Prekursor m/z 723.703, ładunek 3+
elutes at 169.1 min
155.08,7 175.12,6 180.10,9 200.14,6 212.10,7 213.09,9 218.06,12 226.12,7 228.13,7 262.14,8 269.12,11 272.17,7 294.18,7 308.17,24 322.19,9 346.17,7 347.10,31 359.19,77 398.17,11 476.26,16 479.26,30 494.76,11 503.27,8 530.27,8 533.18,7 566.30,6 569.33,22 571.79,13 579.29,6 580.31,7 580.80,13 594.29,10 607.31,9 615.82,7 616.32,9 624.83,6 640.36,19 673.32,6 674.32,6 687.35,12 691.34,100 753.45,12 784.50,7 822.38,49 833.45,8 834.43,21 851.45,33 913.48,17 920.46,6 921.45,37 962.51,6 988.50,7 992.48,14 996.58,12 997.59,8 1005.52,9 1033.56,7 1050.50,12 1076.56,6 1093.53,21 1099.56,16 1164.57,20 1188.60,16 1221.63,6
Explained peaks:
294.18,y2
479.26,y4
594.29,y5
691.34,y6
346.17,y6 2+
822.38,y7
921.45,y8
992.48,y9
1093.53,y10
1164.57,y11
308.17,b3
476.26,b5
687.35,b7
834.43,b8
1005.52,b9
503.27,b9 2+
1076.56,b10
624.83,b12 2+
673.32,y6-H2O
674.32,y6-NH3
988.50,b9-NH3
494.76,b9-NH3 2+
530.27,b10-NH3 2+
580.31,b11-H2O 2+
580.80,b11-NH3 2+
615.82,b12-H2O 2+
212.10,int PN
213.09,int PD
398.17,int PDGQ
616.32,b12-H2O 2+ M+1
Suggested sequence: IGHPAPNFK[Carbamyl]ATAVMPDGQFK
Assignment confidence: firm
Modified residues: carbamylation on K9 | Chemical formula: C98H149N27O27S | Explained intensity: 53% | Source protein: Peroxiredoxin-1 (PRDX1, Q06830) | Protein positions: 8-27 | Taxon: Homo sapiens | Neutral mass: 2168.087 Da | Order not fixed by the main ion series: I1-H3, P4-A5, P6-N7, G17-Q18, F19-K20

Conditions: The sample analysed here came from Homo sapiens. Proteins were subjected to digestion with trypsin. Fragmentation method: HCD.